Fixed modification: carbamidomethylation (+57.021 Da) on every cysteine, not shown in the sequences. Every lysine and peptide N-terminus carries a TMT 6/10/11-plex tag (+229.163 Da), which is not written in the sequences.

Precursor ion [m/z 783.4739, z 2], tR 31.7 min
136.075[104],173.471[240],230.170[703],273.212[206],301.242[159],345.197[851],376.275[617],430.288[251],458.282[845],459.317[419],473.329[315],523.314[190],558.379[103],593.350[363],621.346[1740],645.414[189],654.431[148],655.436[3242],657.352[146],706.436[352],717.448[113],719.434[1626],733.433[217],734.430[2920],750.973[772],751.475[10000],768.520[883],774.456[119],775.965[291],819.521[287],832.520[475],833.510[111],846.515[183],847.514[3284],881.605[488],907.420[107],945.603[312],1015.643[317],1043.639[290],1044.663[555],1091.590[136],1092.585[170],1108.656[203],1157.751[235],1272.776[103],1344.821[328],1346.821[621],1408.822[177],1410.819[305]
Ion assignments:
precursor-CH4SO^2: 751.475
b5: 847.514
y4-CH4SO: 655.436
b4: 734.430
b3: 621.346
y4: 719.434
y5-CH4SO: 768.520
b1: 345.197
b2: 458.282
tag ion: 230.170
y1: 376.275
y7-CH4SO: 1044.663
y6-CH4SO: 881.605
y5: 832.520
y2-CH4SO: 459.317
a3: 593.350
a4: 706.436
a7: 1015.643
y6: 945.603
b7: 1043.639
a5: 819.521
a2: 430.288
y8-CH4SO: 1157.751
y7: 1108.656
y2: 523.314
immonium Y: 136.075
y3-CH4SO: 558.379
Top hit: DLYLLPVM(+15.99)K - confident
Elemental formula: C68[13C]8H126N12[15N]2O18S
Monoisotopic mass: 1564.9304 Da
Share of listed intensity explained: 86%
Bond coverage: 7 of 8
Protein match: Intraflagellar transport protein 80 (CHLRE_03g204150v5, A5Z0S9)
Residues: 486-494
Organism: Chlamydomonas reinhardtii
Precursor neutral mass: 1564.933 Da

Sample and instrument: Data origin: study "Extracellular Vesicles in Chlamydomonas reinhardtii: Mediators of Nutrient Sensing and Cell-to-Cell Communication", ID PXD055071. Sample: Chlamydomonas reinhardtii. Recorded for this sample: material: extracellular vesicles from culture medium. The enzyme used for digestion was trypsin. Recorded with HCD fragmentation (instrument: Orbitrap Fusion).